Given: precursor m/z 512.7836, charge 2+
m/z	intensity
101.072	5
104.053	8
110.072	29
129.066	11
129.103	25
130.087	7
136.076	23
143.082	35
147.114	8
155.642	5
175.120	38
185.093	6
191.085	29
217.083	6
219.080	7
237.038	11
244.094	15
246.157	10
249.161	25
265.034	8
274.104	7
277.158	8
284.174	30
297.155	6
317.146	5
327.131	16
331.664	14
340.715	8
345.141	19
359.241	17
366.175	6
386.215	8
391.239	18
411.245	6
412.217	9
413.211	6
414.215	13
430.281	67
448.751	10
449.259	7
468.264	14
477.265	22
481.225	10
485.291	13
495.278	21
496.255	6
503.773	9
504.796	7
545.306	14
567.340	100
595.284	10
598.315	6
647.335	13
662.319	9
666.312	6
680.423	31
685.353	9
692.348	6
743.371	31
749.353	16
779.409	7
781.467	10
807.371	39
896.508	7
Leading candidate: AGDTLHAIAR
Conf.: confident, 99%
Also possible: -
Mods: none; Theoretical neutral mass: 1023.5461 Da; Error: +6.3 ppm; Share of listed intensity explained: 52%; Backbone bonds with an ion: 9 of 9; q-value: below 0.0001
Peak identities: a2 = 101.072, imm. H = 110.072, b2 = 129.066, y1 = 175.120, int(DT) = 217.083, b3 = 244.094, y2 = 246.157, int(GDT) = 274.104, y5^2 = 284.174, a4 = 317.146, b4-H2O = 327.131, y6^2 = 340.715, b4 = 345.141, y3 = 359.241, y7^2 = 391.239, y4 = 430.281, y8^2 = 448.751, y9-H2O^2 = 468.264, y9^2 = 477.265, precursor-H2O^2 = 503.773, y5 = 567.340, b6 = 595.284, y6 = 680.423, b8 = 779.409, y7 = 781.467, y8 = 896.508

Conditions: Conditions of this sample: material: cells; genotype: wild type; treatment: electron donor: methanol; dose: 20 mM; medium: sulfate basal medium with cobalt and vitamin B12; time: mid-exponential phase. The proteins had been digested by trypsin. Fragmentation: HCD; instrument: Orbitrap Exploris 480.